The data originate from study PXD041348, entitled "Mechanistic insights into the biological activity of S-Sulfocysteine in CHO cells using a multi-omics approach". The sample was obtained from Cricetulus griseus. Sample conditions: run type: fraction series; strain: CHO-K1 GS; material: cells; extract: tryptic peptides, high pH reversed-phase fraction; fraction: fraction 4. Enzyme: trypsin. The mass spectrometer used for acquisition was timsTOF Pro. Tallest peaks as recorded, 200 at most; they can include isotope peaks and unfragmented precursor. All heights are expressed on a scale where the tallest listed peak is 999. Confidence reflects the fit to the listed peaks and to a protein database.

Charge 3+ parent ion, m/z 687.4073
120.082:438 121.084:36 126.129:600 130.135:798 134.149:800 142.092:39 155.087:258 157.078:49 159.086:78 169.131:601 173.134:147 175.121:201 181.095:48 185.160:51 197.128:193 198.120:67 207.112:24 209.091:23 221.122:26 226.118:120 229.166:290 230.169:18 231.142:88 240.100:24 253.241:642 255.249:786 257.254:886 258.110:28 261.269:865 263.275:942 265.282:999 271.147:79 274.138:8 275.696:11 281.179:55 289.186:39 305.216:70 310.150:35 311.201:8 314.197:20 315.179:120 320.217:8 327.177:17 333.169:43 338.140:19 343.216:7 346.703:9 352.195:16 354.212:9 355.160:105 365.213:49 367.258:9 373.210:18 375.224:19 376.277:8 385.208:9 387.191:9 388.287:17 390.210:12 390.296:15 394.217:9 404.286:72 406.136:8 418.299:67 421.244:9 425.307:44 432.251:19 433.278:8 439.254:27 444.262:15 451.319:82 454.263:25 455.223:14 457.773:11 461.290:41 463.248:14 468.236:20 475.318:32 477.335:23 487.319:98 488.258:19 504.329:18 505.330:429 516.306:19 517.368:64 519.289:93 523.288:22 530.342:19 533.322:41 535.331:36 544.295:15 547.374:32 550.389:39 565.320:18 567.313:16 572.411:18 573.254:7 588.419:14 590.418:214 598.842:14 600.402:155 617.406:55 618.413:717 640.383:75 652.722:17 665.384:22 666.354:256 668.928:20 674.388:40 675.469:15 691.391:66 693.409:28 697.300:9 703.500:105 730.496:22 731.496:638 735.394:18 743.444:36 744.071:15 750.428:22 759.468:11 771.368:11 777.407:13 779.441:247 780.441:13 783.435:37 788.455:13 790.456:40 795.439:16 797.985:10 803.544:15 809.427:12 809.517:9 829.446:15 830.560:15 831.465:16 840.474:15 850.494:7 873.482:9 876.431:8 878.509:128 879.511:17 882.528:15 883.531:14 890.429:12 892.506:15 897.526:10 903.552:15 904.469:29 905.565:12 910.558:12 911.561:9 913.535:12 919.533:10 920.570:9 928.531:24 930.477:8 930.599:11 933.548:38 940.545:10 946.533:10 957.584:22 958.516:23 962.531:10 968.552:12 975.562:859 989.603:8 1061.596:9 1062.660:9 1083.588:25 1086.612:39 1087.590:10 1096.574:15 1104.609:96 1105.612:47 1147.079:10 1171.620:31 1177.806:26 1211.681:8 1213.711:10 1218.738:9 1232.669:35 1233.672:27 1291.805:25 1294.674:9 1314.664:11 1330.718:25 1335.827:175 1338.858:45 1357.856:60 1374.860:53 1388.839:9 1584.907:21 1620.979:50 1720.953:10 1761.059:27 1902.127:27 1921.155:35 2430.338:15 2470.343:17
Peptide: (tmtpro)-LSIIPQEPVLFSGTVR (firm, 99%)
PTMs: a TMTpro tag on the N-terminus
Precursor error: -0.1 ppm
Explained intensity: 41%
Bonds covered: 13 of 15
Residues whose order the peaks leave open: G13-V15
Peak assignments:
y9 975.562
tag reporter 134.149
tag reporter 130.135
b3 618.413
b4 731.496
tag reporter 126.129
imm. F 120.082
b2 505.330
y6 666.354
y7 779.441
a3 590.418
y1 175.121
b3-H2O 600.402
y8 878.509
a4 703.500
internal PQE 355.160
b2-H2O 487.319
y10 1104.609
y5 519.289
tag ion 305.216
b1 418.299
y10+i 1105.612
imm. F+i 121.084
y11 1232.669
internal EPVL 439.254
y11+i 1233.672
a2 477.335
y4 432.251
y8+i 879.511
y10-NH3^2 544.295
y7+i 780.441
y10-NH3 1087.590